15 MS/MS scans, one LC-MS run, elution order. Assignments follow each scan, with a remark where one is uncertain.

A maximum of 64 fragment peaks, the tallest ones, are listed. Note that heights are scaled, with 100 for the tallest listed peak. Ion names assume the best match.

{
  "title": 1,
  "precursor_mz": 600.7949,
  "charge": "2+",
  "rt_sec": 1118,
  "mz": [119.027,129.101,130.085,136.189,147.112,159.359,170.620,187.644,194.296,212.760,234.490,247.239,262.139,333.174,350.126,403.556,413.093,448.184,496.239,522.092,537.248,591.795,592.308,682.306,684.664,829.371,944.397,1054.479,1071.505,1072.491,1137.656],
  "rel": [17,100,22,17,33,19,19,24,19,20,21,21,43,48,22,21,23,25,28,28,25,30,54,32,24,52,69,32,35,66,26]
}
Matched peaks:
147.112 → y1+ +K
262.139 → y2+ +D
333.174 → y3+ +A
496.239 → y4+ +Y
682.306 → y6+ +GQ(+0.98)
829.371 → y7+ +F
944.397 → y8+ +D
1072.491 → y9+ +K
1054.479 → b9+
129.101 → y1-H2O+
130.085 → y1-NH3+
591.795 → p-H2O++
Likeliest peptide: KKDFGQ(+0.98)YADK
Estimated confidence: highly likely, 95%
Modified residues: deamidation on Q6
Molecular formula: C54H81N13O18
Monoisotopic mass: 1199.5823 Da
Error: -5.8 ppm
Cleavages seen: 8 of 9
Taxon: Flavobacterium johnsoniae

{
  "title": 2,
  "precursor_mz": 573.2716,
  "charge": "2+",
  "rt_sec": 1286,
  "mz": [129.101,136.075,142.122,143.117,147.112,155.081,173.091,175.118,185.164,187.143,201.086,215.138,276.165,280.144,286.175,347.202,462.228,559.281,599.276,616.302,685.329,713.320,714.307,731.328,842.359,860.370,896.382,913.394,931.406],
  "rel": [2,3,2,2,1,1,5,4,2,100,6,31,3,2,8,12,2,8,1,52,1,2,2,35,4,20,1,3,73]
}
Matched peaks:
175.118 → y1+ +R
276.165 → y2+ +T
347.202 → y3+ +A
462.228 → y4+ +D
559.281 → y5+ +P
280.144 → y5++
616.302 → y6+ +G
731.328 → y7+ +N(+0.98)
860.370 → y8+ +E
931.406 → y9+ +A
215.138 → b2+ +TI
286.175 → b3+ +A
599.276 → y6-NH3+
713.320 → y7-H2O+
714.307 → y7-NH3+
842.359 → y8-H2O+
913.394 → y9-H2O+
187.143 → a2+
155.081 → int(GP)
173.091 → int(AT)
201.086 → int(AE)
Likeliest peptide: TIAEN(+0.98)GPDATR
Estimated confidence: almost certain, 99%
Modified residues: deamidation on N5
Molecular formula: C46H76N14O20
Monoisotopic mass: 1144.5360 Da
Error: -6.4 ppm
Cleavages seen: 9 of 10
Taxon: Flavobacterium johnsoniae

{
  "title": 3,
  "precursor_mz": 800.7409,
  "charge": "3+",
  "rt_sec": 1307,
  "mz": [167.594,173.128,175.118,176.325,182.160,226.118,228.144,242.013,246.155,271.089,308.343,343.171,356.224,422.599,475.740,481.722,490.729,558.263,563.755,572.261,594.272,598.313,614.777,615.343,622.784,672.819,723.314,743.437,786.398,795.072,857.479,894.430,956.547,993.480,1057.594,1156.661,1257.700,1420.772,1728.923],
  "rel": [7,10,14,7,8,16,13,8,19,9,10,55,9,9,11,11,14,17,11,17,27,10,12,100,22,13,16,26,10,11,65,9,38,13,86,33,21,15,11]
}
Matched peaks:
175.118 → y1+ +R
615.343 → y5+
743.437 → y6+ +K
857.479 → y7+ +N
956.547 → y8+ +V
1057.594 → y9+ +T
1156.661 → y10+ +V
1257.700 → y11+ +T
1420.772 → y12+ +Y
228.144 → b2+ +AR
343.171 → b3+ +N(+0.98)
594.272 → b5+ +NH
723.314 → b6+ +E
490.729 → b8++ +KE
572.261 → b9++ +Y
622.784 → b10++ +T
598.313 → y5-NH3+
481.722 → b8-H2O++
795.072 → p-NH3+++
Likeliest peptide: ARN(+0.98)NHEKEYTVTVNKPITER
Estimated confidence: about even, 55%
Also possible: ARNN(+0.98)HEKEYTVTVNKPITER (about even, 40%)
Same sequence; the site is what is uncertain.
Taxon: Flavobacterium johnsoniae

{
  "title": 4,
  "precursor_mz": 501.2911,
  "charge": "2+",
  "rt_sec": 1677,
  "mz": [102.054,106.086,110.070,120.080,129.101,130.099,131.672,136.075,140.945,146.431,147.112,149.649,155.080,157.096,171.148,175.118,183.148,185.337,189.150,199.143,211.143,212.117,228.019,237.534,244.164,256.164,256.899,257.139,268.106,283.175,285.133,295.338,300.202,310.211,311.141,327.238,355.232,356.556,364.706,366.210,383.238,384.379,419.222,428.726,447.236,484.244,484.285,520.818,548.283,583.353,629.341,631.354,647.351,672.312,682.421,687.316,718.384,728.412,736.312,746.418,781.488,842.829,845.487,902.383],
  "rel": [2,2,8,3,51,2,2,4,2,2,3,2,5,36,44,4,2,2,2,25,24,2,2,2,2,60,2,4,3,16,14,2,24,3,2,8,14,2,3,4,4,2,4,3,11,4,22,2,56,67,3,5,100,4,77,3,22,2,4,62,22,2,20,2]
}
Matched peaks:
300.202 → y2+ +PR(+28.03)
447.236 → y3+ +M(+15.99)
548.283 → y4+ +T
647.351 → y5+ +V
746.418 → y6+ +V
845.487 → y7+ +V
157.096 → b2+ +GV
256.164 → b3+ +V
355.232 → b4+ +V
283.175 → y2-NH3+
383.238 → y3-CH4SO+
484.285 → y4-CH4SO+
583.353 → y5-CH4SO+
629.341 → y5-H2O+
682.421 → y6-CH4SO+
728.412 → y6-H2O+
364.706 → y6-H2O++
781.488 → y7-CH4SO+
129.101 → a2+
327.238 → a4+
171.148 → int(VV-CO)
199.143 → int(VV)
Likeliest peptide: GVVVVTM(+15.99)PR(+28.03)
Estimated confidence: more likely than not, 70%

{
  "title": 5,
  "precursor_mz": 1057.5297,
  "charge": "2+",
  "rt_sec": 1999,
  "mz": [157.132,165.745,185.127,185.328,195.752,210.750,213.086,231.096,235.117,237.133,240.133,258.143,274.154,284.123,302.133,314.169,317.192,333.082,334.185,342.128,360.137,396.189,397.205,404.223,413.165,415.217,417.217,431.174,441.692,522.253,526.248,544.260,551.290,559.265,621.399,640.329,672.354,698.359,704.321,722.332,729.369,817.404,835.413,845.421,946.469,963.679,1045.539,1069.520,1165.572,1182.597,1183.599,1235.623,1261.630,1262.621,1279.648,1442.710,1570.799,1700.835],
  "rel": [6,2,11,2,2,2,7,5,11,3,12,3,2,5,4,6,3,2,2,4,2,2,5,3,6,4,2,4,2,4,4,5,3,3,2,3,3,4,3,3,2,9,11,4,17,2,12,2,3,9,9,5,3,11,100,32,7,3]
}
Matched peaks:
317.192 → y3+ +GGR(+28.03)
404.223 → y4+ +S
551.290 → y5+ +F
698.359 → y6+ +F
845.421 → y7+ +F
946.469 → y8+ +T
1045.539 → y9+ +V
1182.597 → y10+ +H
1279.648 → y11+ +P
640.329 → y11++
1442.710 → y12+ +Y
1570.799 → y13+ +K
185.127 → b2+ +IA
314.169 → b3+ +E
415.217 → b4+ +T
544.260 → b5+ +E
672.354 → b6+ +K
835.413 → b7+ +Y
1069.520 → b9+ +PH
1165.572 → y10-NH3+
1261.630 → y11-H2O+
1262.621 → y11-NH3+
397.205 → b4-H2O+
526.248 → b5-H2O+
817.404 → b7-H2O+
157.132 → a2+
213.086 → int(ET-H2O)
231.096 → int(ET)
235.117 → int(PH)
237.133 → int(HV)
240.133 → int(EK-H2O)
258.143 → int(EK)
284.123 → int(AET-H2O)
302.133 → int(AET)
334.185 → int(PHV)
342.128 → int(ETE-H2O)
360.137 → int(ETE)
396.189 → int(TFF)
431.174 → int(AETE)
522.253 → int(TEKY)
729.369 → int(PHVTFF)
1183.599 → y10+ isotope
Likeliest peptide: IAETEKYPHVTFFFSGGR(+28.03)
Estimated confidence: highly likely, 85%
Modified residues: dimethylation on R18
Molecular formula: C100H144N24O27
Monoisotopic mass: 2113.0633 Da
Error: -8.7 ppm
Cleavages seen: 14 of 17
Taxon: Flavobacterium johnsoniae

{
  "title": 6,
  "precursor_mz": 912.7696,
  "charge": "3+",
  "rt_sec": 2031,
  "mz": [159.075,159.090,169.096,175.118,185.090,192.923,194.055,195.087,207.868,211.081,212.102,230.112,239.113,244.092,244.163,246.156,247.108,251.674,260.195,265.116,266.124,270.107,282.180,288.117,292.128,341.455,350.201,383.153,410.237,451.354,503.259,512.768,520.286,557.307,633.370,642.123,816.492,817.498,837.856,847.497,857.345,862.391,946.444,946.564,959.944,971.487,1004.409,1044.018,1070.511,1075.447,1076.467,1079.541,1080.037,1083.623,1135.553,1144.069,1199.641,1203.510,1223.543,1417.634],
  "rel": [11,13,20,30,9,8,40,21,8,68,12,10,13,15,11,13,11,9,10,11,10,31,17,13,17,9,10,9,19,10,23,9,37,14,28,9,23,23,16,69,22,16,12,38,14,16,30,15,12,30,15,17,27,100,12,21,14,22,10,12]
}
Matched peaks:
175.118 → y1+ +R
520.286 → y4+ +PFT
633.370 → y5+ +L
847.497 → y7+ +TI
946.564 → y8+ +V
1083.623 → y9+ +H
1044.018 → y18++
1079.541 → y19++ +A
159.075 → b2+ +GT
288.117 → b3+ +E
503.259 → y4-NH3+
270.107 → b3-H2O+
1080.037 → y19++ isotope
Likeliest peptide: GTEYQAFGNDRN(+0.98)NANHVTILPFTR
Estimated confidence: less likely, 30%
Also possible: GTEYQAFGNDRNNAN(+0.98)HVTILPFTR (less likely, 25%); GTEYQAFGNDRNN(+0.98)ANHVTILPFTR (less likely, 20%); GTEYQAFGN(+0.98)DRNNANHVTILPFTR (less likely, 10%)
Taxon: Flavobacterium johnsoniae

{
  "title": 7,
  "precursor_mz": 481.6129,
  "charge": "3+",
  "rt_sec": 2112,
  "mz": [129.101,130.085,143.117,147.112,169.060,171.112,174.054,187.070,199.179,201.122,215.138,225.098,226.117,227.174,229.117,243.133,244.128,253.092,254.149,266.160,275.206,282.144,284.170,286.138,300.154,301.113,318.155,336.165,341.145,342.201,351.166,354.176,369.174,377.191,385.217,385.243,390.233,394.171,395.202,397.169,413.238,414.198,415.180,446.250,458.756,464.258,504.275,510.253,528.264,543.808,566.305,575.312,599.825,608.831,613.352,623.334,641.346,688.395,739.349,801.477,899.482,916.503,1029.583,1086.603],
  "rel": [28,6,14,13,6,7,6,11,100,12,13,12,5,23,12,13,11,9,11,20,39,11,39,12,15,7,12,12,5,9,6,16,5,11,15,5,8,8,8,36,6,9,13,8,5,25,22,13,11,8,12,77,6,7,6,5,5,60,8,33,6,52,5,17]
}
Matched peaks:
147.112 → y1+ +K
275.206 → y2+ +K
390.233 → y3+ +D
504.275 → y4+ +N
575.312 → y5+ +A
688.395 → y6+ +L
801.477 → y7+ +L
916.503 → y8+ +D
458.756 → y8++
1029.583 → y9+ +I
1086.603 → y10+ +G
543.808 → y10++
227.174 → b2+ +LL
413.238 → b4+ +EG
641.346 → b6+ +ID
129.101 → y1-H2O+
130.085 → y1-NH3+
244.128 → y4-NH3++
899.482 → y8-NH3+
623.334 → b6-H2O+
199.179 → a2+
385.243 → a4+
613.352 → a6+
143.117 → int(GI-CO)
169.060 → int(EG-H2O)
171.112 → int(GI)
187.070 → int(EG)
201.122 → int(ID-CO)
215.138 → int(LE-CO)
229.117 → int(ID)
243.133 → int(LE)
282.144 → int(LEG-H2O)
286.138 → int(GID)
300.154 → int(LEG)
301.113 → int(AND)
342.201 → int(IDL)
414.198 → int(LAND)
415.180 → int(EGID)
Likeliest peptide: LLEGIDLLANDKK selected as M+1
Estimated confidence: almost certain, 99%
Modified residues: none
Molecular formula: C64H112N16O21
Monoisotopic mass: 1440.8188 Da
Cleavages seen: 11 of 12
Taxon: Flavobacterium johnsoniae

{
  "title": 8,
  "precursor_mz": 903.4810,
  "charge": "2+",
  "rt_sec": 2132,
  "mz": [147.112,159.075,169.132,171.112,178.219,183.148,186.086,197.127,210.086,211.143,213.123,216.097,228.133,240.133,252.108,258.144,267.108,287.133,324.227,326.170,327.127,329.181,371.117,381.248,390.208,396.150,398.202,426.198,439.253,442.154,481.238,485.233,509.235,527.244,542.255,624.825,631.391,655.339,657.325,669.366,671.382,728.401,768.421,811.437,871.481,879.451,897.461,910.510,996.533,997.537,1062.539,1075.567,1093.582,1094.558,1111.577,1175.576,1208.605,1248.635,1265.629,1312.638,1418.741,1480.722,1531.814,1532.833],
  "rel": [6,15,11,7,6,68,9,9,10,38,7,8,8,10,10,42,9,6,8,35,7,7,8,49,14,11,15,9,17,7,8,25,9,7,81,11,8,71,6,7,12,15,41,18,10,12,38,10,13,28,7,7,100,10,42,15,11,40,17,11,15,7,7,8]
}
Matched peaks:
390.208 → y4+
671.382 → y7+ +PAL
728.401 → y8+ +G
1175.576 → y12+
1312.638 → y13+ +H
211.143 → b2+ +(+26.02)-AI
324.227 → b3+ +I
381.248 → b4+ +G
631.391 → b6+ +IH
811.437 → y9-CH4SO+
910.510 → y10-CH4SO+
997.537 → y11-CH4SO+
1111.577 → y12-CH4SO+
1248.635 → y13-CH4SO+
1418.741 → y15-CH4SO+
183.148 → a2+
871.481 → p-CH4SO++
Likeliest peptide: (+26.02)-AIIGIHNSVM(+15.99)GPALGGTR
Estimated confidence: less likely, 35%

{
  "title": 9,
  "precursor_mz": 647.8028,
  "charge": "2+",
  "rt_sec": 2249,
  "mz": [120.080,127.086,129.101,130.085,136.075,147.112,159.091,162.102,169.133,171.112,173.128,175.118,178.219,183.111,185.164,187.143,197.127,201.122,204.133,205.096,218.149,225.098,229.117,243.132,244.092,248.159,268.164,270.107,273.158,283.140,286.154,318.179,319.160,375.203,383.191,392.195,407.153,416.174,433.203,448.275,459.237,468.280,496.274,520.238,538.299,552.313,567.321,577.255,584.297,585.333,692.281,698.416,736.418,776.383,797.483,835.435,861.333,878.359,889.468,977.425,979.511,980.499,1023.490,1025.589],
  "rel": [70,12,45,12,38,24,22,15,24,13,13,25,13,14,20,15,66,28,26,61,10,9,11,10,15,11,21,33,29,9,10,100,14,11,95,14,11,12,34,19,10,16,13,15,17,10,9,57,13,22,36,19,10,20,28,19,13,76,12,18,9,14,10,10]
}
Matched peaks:
147.112 → y1+ +K
204.133 → y2+ +G
319.160 → y3+ +N(+0.98)
433.203 → y4+ +N
520.238 → y5+ +S
577.255 → y6+ +G
692.281 → y7+ +D
878.359 → y8+ +W
977.425 → y9+ +V
205.096 → b2+ +FG
318.179 → b3+ +L
129.101 → y1-H2O+
130.085 → y1-NH3+
416.174 → y4-NH3+
861.333 → y8-NH3+
120.080 → F immonium
159.091 → W immonium
Likeliest peptide: FGLVWDGSNN(+0.98)GK
Estimated confidence: almost certain, 99%
Modified residues: deamidation on N10
Molecular formula: C58H83N15O19
Monoisotopic mass: 1293.5990 Da
Error: -6.1 ppm
Cleavages seen: 10 of 11
Taxon: Flavobacterium johnsoniae

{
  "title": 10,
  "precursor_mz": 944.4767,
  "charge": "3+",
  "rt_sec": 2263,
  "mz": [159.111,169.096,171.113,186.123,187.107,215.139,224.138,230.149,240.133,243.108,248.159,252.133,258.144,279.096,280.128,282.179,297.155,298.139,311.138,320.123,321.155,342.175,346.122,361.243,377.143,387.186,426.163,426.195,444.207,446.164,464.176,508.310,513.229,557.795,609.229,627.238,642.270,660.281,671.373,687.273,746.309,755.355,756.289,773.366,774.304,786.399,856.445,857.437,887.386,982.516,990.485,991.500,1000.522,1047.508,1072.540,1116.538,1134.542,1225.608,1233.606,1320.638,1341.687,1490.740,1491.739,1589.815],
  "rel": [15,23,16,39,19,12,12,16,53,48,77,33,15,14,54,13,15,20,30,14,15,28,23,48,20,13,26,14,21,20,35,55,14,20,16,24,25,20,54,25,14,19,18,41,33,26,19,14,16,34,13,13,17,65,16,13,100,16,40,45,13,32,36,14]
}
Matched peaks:
248.159 → y2+ +TK
361.243 → y3+ +I
508.310 → y4+ +F
671.373 → y5+ +Y
786.399 → y6+ +D
990.485 → y8+ +GF
1047.508 → y9+ +G
1134.542 → y10+ +S
1233.606 → y11+ +V
1320.638 → y12+ +S
1490.740 → y14+ +GL
1589.815 → y15+ +V
444.207 → b3+ +EK(+57.02)E
660.281 → b5+ +SE
773.366 → b6+ +L
387.186 → b6++
1000.522 → b8+ +KV
1341.687 → b11+ +NQV
230.149 → y2-H2O+
1116.538 → y10-H2O+
297.155 → b2-H2O+
298.139 → b2-NH3+
426.195 → b3-H2O+
513.229 → b4-H2O+
642.270 → b5-H2O+
755.355 → b6-H2O+
982.516 → b8-H2O+
1225.608 → b10-NH3+
159.111 → int(SV-CO)
169.096 → int(SV-H2O)
171.113 → int(GL)
187.107 → int(SV)
215.139 → int(IT)
240.133 → int(GLS-H2O)
243.108 → int(NQ)
258.144 → int(GLS)
279.096 → int(DY)
311.138 → int(YF)
320.123 → int(GFD)
342.175 → int(VNQ)
346.122 → int(ESE)
377.143 → int(GGFD)
426.163 → int(FDY)
1491.739 → y14+ isotope
Likeliest peptide: EK(+57.02)ESELKVNQVGLSVSGGFDYFITK
Estimated confidence: about even, 55%
Also possible: EKE(+57.02)SELKVNQVGLSVSGGFDYFITK (less likely, 15%)
Same sequence; the site is what is uncertain.

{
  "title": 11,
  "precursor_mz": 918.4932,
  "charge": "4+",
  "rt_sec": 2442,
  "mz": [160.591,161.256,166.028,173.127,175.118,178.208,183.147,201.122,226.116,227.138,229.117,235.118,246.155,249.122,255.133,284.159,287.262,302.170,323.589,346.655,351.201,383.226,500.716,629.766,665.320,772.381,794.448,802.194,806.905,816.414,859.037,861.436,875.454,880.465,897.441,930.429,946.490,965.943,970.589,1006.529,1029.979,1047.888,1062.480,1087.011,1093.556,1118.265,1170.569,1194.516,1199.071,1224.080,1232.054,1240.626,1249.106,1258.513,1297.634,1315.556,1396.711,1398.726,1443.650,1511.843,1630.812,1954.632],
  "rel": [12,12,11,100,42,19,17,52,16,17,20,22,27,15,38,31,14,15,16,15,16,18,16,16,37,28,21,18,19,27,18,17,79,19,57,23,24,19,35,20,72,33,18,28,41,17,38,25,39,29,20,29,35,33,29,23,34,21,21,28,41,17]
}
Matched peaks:
175.118 → y1+ +R
665.320 → y6+
875.454 → y8+ +PI
946.490 → y9+ +A
1093.556 → y10+ +F
1240.626 → y11+ +F
1396.711 → y13+ +GV
1630.812 → y15+ +PH
1047.888 → y28+++
201.122 → b2+ +TV
302.170 → b3+ +T
806.905 → y15-H2O++
284.159 → b3-H2O+
383.226 → b4-H2O+
173.127 → a2+
Likeliest peptide: TVTVQPGVIRDELNLYLKPHGVFFAPITSTSNR selected as M+1
Estimated confidence: highly likely, 85%
Modified residues: none
Molecular formula: C167H265N45O48
Monoisotopic mass: 3668.9679 Da
Cleavages seen: 11 of 32
Taxon: Flavobacterium johnsoniae

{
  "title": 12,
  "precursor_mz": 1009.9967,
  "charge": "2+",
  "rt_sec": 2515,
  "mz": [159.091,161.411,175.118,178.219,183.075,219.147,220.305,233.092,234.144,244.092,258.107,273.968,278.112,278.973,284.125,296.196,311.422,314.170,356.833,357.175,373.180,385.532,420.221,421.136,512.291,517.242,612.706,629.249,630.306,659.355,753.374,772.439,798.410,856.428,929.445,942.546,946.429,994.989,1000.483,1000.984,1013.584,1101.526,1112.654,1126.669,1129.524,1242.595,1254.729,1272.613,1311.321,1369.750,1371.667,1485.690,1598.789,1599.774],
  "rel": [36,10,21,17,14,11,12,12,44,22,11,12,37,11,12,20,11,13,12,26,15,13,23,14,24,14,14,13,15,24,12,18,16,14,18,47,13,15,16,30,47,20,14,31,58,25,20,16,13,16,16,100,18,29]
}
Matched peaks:
234.144 → y2+ +SK
420.221 → y3+ +W
373.180 → b3+ +SRE
798.410 → b7+
929.445 → b8+ +M
1000.483 → b9+ +A
1129.524 → b10+ +E
1485.690 → b13+ +IQD
1101.526 → a10+
1000.984 → p-NH3++
314.170 → int(AEI)
357.175 → int(IQD)
159.091 → W immonium
Likeliest peptide: SREPQSIMAEIQDLWSK selected as M+1
Estimated confidence: almost certain, 99%
Modified residues: none
Molecular formula: C87H140N24O29S
Monoisotopic mass: 2016.9939 Da
Cleavages seen: 8 of 16
Taxon: Flavobacterium johnsoniae

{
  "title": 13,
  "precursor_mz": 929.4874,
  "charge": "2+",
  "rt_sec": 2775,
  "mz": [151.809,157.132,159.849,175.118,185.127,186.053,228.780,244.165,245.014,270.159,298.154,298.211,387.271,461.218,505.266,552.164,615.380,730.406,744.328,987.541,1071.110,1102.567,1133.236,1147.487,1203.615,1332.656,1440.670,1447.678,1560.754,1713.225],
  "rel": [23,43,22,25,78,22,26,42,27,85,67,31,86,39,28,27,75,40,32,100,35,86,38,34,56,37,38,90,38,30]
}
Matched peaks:
387.271 → y3+ +ALR(+28.03)
615.380 → y5+ +ID
730.406 → y6+ +D
987.541 → y9+ +SGL
1102.567 → y10+ +D
1203.615 → y11+ +T
1332.656 → y12+ +E
1447.678 → y13+ +D
1560.754 → y14+ +L
185.127 → b2+ +LA
298.211 → b3+ +I
157.132 → a2+
Likeliest peptide: LAILDETDSGLDIDALR(+28.03)
Estimated confidence: about even, 45%

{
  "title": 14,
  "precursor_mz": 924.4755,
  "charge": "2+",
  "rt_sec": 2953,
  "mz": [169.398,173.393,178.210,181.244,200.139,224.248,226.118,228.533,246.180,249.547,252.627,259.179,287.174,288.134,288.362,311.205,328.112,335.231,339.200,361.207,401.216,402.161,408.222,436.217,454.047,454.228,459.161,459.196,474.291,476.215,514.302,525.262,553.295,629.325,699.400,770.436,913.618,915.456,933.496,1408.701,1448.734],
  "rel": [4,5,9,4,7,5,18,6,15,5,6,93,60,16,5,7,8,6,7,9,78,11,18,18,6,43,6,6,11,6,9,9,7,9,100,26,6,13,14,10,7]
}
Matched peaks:
246.180 → y2+ +VK
361.207 → y3+ +D
474.291 → y4+ +L
699.400 → y7+ +PGA
770.436 → y8+ +A
933.496 → y9+ +Y
287.174 → b2+ +(+26.02)-IF
401.216 → b3+ +N
514.302 → b4+ +L
629.325 → b5+ +D
915.456 → b8+ +TNA
259.179 → a2+
226.118 → int(APG)
339.200 → int(PGAL)
402.161 → int(DTNA)
454.228 → int(PGALD)
553.295 → int(PGALDV)
Likeliest peptide: (+26.02)-IFNLDTNAYAPGALDVK
Estimated confidence: highly likely, 90%
Modified residues: an acetaldehyde adduct on the N-terminus
Monoisotopic mass: 1846.9465 Da
Error: -5.4 ppm
Cleavages seen: 10 of 16
Taxon: Flavobacterium johnsoniae

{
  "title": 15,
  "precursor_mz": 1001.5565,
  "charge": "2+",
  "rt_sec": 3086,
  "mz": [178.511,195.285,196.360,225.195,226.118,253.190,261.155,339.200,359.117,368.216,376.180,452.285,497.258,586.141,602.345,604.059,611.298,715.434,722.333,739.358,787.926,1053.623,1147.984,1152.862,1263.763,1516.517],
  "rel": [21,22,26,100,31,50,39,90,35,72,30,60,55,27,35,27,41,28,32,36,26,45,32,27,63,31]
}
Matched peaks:
261.155 → y3+ +GGK
376.180 → y4+ +D
602.345 → y6+ +II
715.434 → y7+ +I
1053.623 → y10+ +PQL
1263.763 → y12+ +PL
253.190 → b2+ +(+26.02)-LL
368.216 → b3+ +D
497.258 → b4+ +E
611.298 → b5+ +N
739.358 → b6+ +Q
722.333 → b6-NH3+
225.195 → a2+
226.118 → int(QP)
339.200 → int(QPL)
359.117 → int(DEN)
452.285 → int(LPQL)
Likeliest peptide: (+26.02)-LLDENQPLPQLIIIDGGK
Estimated confidence: highly likely, 90%
Modified residues: an acetaldehyde adduct on the N-terminus
Monoisotopic mass: 2001.1146 Da
Error: -8.1 ppm
Cleavages seen: 10 of 17
Taxon: Flavobacterium johnsoniae

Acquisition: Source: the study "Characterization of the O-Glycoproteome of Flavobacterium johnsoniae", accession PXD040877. In terms of species, the sample is from Flavobacterium johnsoniae UW101. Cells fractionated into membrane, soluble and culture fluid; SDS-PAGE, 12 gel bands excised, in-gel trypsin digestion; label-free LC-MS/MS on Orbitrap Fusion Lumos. The sample: strain: UW101; material: soluble fraction; extract: SDS-PAGE gel bands, trypsin digest. Protein digestion was performed with trypsin. Measurements were performed with Orbitrap Fusion Lumos as the instrument.